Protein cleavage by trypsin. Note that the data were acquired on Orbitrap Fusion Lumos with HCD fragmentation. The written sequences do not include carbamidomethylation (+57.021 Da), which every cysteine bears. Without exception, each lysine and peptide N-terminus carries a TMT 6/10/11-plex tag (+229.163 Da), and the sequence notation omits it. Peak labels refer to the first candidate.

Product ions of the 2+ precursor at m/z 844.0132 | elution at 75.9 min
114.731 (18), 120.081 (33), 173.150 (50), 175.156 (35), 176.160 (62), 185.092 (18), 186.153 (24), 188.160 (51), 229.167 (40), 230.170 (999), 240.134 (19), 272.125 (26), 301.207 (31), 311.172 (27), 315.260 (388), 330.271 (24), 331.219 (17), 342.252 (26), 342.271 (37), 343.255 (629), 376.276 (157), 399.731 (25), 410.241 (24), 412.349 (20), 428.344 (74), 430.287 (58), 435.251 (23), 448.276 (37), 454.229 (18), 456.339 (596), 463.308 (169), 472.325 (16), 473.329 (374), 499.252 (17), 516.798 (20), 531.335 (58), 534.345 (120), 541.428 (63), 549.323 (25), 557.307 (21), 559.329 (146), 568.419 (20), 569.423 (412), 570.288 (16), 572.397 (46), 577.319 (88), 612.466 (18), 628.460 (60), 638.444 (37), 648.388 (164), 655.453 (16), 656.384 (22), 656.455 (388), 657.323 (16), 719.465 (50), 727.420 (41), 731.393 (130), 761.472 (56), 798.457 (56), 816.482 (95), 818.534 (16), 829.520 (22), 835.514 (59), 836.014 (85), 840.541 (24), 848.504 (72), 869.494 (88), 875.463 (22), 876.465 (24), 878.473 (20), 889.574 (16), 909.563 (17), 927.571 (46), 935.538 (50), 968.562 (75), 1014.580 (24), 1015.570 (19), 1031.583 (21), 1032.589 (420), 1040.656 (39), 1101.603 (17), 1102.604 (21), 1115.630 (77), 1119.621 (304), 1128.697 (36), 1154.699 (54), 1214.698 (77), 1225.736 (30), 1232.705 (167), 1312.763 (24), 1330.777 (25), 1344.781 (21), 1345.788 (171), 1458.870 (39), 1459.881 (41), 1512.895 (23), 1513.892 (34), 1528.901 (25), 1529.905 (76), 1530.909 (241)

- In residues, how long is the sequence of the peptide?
  It contains 12 residues.

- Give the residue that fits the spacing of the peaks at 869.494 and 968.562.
  Observed difference: 99.068. Matching residue: valine (V). Residue mass: 99.068.

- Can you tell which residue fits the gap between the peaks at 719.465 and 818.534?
  Observed 99.069, residue mass 99.068, matched to valine (V).

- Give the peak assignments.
  376.276 y(1) +K, 473.329 y(2) +P, 572.397 y(3) +V, 719.465 y(4) +F, 818.534 y(5) +V, 889.574 y(6) +A, 1128.697 y(9) +PAA, 1344.781 y(11) +SE, 343.255 b(1) +I, 430.287 b(2) +S, 559.329 b(3) +E, 656.384 b(4) +P, 727.420 b(5) +A, 798.457 b(6) +A, 869.494 b(7) +A, 968.562 b(8) +V, 1115.630 b(9) +F, 1214.698 b(10) +V, 315.260 a(1), 531.335 a(3), 240.134 internal PAA, 311.172 internal PAAA, 410.241 internal PAAAV, 557.307 internal PAAAVF, 120.081 imm(F), 230.170 tag ion

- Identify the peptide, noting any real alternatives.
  {"ISEPAAAVFVPK": "99%"}
Probably co-isolated: ILLSPSSLNASK, 2+, precursor 844.52. Ions: 456.339 b(2), 463.308 y(2), 534.345 y(3), 569.423 b(3), 648.388 y(4), 656.455 b(4), 761.472 y(5), 840.541 b(6), 848.504 y(6), 927.571 b(7), 935.538 y(7), 1032.589 y(8), 1040.656 b(8), 1119.621 y(9), 1154.699 b(9), 1225.736 b(10), 1232.705 y(10), 1312.763 b(11), 1345.788 y(11)